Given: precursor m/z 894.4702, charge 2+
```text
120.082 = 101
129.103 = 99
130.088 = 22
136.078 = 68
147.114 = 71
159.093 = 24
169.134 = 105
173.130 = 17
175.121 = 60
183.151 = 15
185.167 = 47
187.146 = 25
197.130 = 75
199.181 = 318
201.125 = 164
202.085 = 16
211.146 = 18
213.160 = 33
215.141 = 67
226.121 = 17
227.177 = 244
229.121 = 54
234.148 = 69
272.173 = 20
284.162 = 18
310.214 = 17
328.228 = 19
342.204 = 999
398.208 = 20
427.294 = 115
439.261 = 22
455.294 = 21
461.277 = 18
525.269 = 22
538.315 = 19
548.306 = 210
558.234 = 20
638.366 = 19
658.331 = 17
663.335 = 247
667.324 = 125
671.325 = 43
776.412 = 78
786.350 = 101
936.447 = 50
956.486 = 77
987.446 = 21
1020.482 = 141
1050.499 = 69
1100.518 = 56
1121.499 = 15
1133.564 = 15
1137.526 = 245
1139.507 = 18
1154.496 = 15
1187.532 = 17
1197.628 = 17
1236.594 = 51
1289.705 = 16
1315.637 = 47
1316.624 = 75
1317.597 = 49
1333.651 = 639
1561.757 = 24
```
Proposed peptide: LIDIPVSNC(+57.02)LN(+0.98)SNISK [99%]
Calculated monoisotopic mass: 1786.9135 Da | Backbone bonds with an ion: 13 of 15 | Precursor neutral mass: 1786.926 Da | Stretches of unproven order: N13-I14
Peak assignments: 147.114 = y1; 234.148 = y2; 461.277 = y4; 548.306 = y5; 663.335 = y6; 776.412 = y7; 936.447 = y8; 1050.499 = y9; 1137.526 = y10; 1236.594 = y11; 1333.651 = y12; 667.324 = y12^2+; 1561.757 = y14; 227.177 = b2; 342.204 = b3; 455.294 = b4; 129.103 = y1-H2O; 130.088 = y1-NH3; 1315.637 = y12-H2O; 1316.624 = y12-NH3; 658.331 = y12-H2O^2+; 199.181 = a2; 427.294 = a4; 169.134 = internal PV-CO; 173.130 = internal IS-CO; 183.151 = internal IP-CO; 197.130 = internal PV; 201.125 = internal IS; 202.085 = internal SN; 211.146 = internal IP; 229.121 = internal ID; 284.162 = internal PVS; 310.214 = internal IPV; 398.208 = internal PVSN; 439.261 = internal IDIP; 558.234 = internal PVSNC(+57.02); 671.325 = internal PVSNC(+57.02)L

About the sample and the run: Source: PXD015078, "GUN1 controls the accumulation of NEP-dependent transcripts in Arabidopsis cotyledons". The specimen is from Arabidopsis thaliana. The sample: strain: Col-0; genotype: wild type; material: seedlings (cotyledons); treatment: none (no lincomycin); time: 6 days after sowing; extract: soluble protein fraction. The peptides result from digestion with trypsin. The mass spectrometer used for acquisition was Q Exactive.